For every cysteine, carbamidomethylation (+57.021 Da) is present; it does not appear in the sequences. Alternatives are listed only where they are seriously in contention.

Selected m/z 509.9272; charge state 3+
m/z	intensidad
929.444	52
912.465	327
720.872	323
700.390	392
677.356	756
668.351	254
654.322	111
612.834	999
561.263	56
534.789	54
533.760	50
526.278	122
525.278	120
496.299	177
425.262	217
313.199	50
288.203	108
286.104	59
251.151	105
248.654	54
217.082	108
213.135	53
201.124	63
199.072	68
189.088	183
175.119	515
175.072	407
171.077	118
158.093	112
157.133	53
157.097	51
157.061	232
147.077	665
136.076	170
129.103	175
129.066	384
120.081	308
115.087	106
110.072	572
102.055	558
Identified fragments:
- y1+ +R, 175.119
- y2+ +I, 288.203
- y3+ +H, 425.262
- y3++, 213.135
- y4+ +A, 496.299
- y4++, 248.654
- y6+ +GF, 700.390
- y8+ +PD, 912.465
- y9++ +R, 534.789
- y11++ +GV, 612.834
- y12++ +E, 677.356
- y13++ +S, 720.872
- b2+ +SS, 175.072
- y1-NH3+, 158.093
- y9-NH3++, 526.278
- y12-H2O++, 668.351
- b2-H2O+, 157.061
- b3-H2O+, 286.104
- a2+, 147.077
- int(GV-CO), 129.103
- int(GV), 157.097
- int(SE-CO), 189.088
- int(SE-H2O), 199.072
- int(SE), 217.082
- int(HI), 251.151
- int(GVR), 313.199
- imm(E), 102.055
- imm(H), 110.072
- imm(F), 120.081
First choice: SSEGVRPDGFAHIR
Estimated probability: 99%
Modifications: none | Elemental formula: C65H102N22O21 | Precursor mass error: +0.5 ppm | Matched intensity: 86% | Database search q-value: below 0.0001 | Measured neutral mass: 1526.760 Da | Order taken from the database: G4-V5, P7-D8, G9-F10

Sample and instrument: Sample organism: Homo sapiens. Experimental condition: material: brain microvessels; extract: tryptic peptides (FASP). Peptides were produced with trypsin as the protease. The spectra come from Q Exactive HF, and fragmentation was by HCD.